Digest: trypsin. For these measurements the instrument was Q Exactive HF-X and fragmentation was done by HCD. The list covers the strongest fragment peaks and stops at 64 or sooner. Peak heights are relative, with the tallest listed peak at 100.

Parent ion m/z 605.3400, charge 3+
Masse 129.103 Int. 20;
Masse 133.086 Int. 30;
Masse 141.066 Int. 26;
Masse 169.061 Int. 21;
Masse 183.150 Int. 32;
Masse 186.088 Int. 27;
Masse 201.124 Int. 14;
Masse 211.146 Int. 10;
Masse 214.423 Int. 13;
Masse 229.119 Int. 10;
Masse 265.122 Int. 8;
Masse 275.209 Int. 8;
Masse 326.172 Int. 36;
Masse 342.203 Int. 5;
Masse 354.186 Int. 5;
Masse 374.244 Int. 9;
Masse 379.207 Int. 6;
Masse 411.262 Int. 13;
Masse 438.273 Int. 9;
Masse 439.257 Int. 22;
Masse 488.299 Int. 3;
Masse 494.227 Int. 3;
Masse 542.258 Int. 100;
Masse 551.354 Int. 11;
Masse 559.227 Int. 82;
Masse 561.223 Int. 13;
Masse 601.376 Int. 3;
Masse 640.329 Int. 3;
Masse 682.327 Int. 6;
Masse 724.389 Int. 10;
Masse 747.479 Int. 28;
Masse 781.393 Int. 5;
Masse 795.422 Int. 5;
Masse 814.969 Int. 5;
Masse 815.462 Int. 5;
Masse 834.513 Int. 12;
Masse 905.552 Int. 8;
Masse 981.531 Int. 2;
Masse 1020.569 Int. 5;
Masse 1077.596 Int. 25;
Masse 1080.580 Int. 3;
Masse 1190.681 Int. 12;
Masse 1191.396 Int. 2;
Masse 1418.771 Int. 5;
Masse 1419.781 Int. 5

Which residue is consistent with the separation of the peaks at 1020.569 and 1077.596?
The interval measures 57.027 and matches glycine (G), residue mass 57.021.

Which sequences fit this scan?
1. ANPIDILGDASPVLYKK (almost certain, 99%)

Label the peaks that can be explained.
129.103 y1-H2O
169.061 b2-NH3
186.088 b2
275.209 y2
326.172 internal-PID
342.203 internal-IDI
374.244 y6^2+
438.273 y3
439.257 internal-PIDI
494.227 b5-NH3
551.354 y4
601.376 internal-PVLYK
747.479 y6
814.969 y15^2+
834.513 y7
905.552 y8
1020.569 y9
1077.596 y10
1190.681 y11

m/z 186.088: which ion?
The peak at m/z 186.088 is assigned to b2, which represents the first 2 residues (AN), charge 1+.

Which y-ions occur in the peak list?
y2, y3, y4, y6, y7, y8, y9, y10, y11 and y15.

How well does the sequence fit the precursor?
The error is -0.2 ppm relative to the theoretical m/z of 605.3401.